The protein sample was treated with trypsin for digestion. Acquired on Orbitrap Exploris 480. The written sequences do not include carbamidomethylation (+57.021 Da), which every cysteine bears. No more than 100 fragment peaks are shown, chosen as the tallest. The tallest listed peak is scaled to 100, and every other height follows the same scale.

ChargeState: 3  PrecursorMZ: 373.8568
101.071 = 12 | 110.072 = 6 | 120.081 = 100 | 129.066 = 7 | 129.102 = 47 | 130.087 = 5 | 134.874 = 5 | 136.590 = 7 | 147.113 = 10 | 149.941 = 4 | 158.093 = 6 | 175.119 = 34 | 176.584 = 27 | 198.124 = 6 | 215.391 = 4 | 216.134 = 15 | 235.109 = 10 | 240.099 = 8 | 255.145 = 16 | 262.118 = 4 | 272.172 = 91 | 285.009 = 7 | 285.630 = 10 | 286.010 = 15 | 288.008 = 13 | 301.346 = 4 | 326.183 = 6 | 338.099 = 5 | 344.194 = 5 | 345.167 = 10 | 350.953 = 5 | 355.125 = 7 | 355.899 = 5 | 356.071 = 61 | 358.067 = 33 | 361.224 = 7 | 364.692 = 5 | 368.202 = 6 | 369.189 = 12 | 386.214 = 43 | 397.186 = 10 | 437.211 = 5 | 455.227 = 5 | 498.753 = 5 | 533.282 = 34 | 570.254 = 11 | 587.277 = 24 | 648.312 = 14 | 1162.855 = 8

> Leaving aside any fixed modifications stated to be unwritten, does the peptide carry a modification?
None.

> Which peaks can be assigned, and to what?
175.12 is y1, 272.17 is y2, 136.59 is y2^2, 386.21 is y3, 533.28 is y4, 648.31 is y5, 216.13 is b2, 344.19 is b3, 587.28 is b5, 158.09 is y1-17, 255.15 is y2-17, 368.20 is y3-18, 369.19 is y3-17, 198.12 is b2-18, 326.18 is b3-18, 455.23 is b4-17, 570.25 is b5-17, 285.63 is b5-17^2, 262.12 is int(FN), 101.07 is imm Q, 120.08 is imm F

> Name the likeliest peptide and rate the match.
SKQQDFNPR (prob. 95%)

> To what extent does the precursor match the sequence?
Theoretical m/z 373.8562; mass error +1.5 ppm.

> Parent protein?
Inner membrane mitoribosome receptor MBA1, mitochondrial (MBA1, P38300), residues 46 to 54.